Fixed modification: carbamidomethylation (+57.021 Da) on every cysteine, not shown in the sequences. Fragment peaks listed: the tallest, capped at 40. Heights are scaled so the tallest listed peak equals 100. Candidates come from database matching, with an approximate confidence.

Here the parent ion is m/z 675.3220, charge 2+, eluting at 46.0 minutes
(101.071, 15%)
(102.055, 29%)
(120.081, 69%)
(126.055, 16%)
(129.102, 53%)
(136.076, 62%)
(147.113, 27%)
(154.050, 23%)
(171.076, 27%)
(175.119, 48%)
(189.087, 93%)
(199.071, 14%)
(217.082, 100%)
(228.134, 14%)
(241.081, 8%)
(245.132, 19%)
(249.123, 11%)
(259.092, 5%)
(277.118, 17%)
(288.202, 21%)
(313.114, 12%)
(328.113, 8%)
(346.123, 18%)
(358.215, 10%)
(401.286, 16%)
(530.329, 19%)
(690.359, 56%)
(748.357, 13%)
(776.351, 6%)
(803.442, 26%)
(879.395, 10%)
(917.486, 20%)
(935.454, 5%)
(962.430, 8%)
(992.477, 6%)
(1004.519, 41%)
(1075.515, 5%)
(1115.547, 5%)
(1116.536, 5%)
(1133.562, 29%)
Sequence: SEESNLCELLR (firm, 99%)
PTMs: only the fixed ones; Share of listed intensity explained: 58%; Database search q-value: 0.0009; Measured neutral mass: 1348.629 Da
What each peak is: 102.06 [imm. E], 175.12 [y1], 189.09 [a2], 199.07 [b2-H2O], 217.08 [b2], 228.13 [internal NL], 241.08 [internal EE-H2O], 259.09 [internal EE], 288.20 [y2], 328.11 [b3-H2O], 346.12 [b3], 401.29 [y3], 530.33 [y4], 690.36 [y5], 803.44 [y6], 917.49 [y7], 1004.52 [y8], 1115.55 [y9-H2O], 1116.54 [y9-NH3], 1133.56 [y9]
Looks chimeric with: MIILMGSATDAAR (2+), giving 245.13 [b2], 358.22 [b3], 748.36 [y8], 879.40 [y9], 992.48 [y10]

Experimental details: Cleaved with trypsin. MS used: Q Exactive HF.